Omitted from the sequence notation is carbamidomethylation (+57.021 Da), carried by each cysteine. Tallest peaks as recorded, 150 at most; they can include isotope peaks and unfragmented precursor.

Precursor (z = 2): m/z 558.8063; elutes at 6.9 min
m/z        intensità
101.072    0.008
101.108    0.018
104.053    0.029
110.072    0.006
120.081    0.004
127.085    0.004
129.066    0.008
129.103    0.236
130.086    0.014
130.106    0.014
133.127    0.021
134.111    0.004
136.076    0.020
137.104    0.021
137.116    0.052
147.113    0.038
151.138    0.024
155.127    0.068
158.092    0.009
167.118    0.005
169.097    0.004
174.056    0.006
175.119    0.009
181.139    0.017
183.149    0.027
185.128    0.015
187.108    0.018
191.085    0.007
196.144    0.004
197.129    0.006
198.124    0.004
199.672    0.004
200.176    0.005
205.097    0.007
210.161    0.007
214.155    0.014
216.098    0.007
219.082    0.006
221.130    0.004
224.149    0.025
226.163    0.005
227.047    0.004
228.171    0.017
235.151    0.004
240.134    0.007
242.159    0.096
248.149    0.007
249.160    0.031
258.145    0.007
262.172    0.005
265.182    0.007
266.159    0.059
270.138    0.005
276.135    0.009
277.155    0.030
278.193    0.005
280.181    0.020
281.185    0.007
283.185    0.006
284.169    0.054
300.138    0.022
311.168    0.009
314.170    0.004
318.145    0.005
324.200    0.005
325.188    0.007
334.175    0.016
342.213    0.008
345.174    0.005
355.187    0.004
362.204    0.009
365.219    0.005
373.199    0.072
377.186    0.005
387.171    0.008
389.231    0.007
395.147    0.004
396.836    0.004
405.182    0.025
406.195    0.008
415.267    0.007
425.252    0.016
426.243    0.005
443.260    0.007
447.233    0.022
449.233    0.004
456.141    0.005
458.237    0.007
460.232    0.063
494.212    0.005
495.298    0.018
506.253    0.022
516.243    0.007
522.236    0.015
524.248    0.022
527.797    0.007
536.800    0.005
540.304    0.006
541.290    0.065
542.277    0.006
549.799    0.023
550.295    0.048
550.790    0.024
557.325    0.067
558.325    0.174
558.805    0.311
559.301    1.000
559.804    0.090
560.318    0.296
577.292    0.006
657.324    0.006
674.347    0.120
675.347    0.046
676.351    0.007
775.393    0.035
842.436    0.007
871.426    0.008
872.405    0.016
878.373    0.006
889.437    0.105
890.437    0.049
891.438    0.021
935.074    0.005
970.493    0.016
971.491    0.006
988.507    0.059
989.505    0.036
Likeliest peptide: KVNTPAGSSQK [secure]
Calculated mass: 1115.5935 Da
Backbone bonds with an ion: 10 of 10
Species: Homo sapiens
Precursor neutral mass: 1115.598 Da
Marked peaks: 147.11 y(1) +K, 362.20 y(3) +SQ, 449.23 y(4) +S, 506.25 y(5) +G, 577.29 y(6) +A, 674.35 y(7) +P, 775.39 y(8) +T, 889.44 y(9) +N, 988.51 y(10) +V, 228.17 b(2) +KV, 342.21 b(3) +N, 443.26 b(4) +T, 842.44 b(9), 970.49 b(10) +Q, 129.10 y(1)-H2O, 130.09 y(1)-NH3, 258.15 y(2)-NH3, 345.17 y(3)-NH3, 657.32 y(7)-NH3, 871.43 y(9)-H2O, 872.41 y(9)-NH3, 210.16 b(2)-H2O, 324.20 b(3)-H2O, 325.19 b(3)-NH3, 425.25 b(4)-H2O, 101.11 a(1), 200.18 a(2), 415.27 a(4), 549.80 prec-H2O++, 550.30 prec-NH3++, 558.81 prec++, 216.10 AGS internal, 101.07 imm Q, 130.11 y(1)-H2O iso1, 675.35 y(7) iso1, 676.35 y(7) iso2, 890.44 y(9) iso1, 891.44 y(9) iso2, 971.49 b(10) iso1, 989.51 y(10) iso1

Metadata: Sample: Homo sapiens. Sample conditions: extract: whole proteome; method: triplex SILAC (light/medium/heavy), basic reversed-phase fractionation, Q Exactive; silac mix: light DMSO, medium lenalidomide 1 uM, heavy lenalidomide 10 uM; fraction: 08. Proteins were cut into peptides with trypsin. Peptide fragmentation: HCD.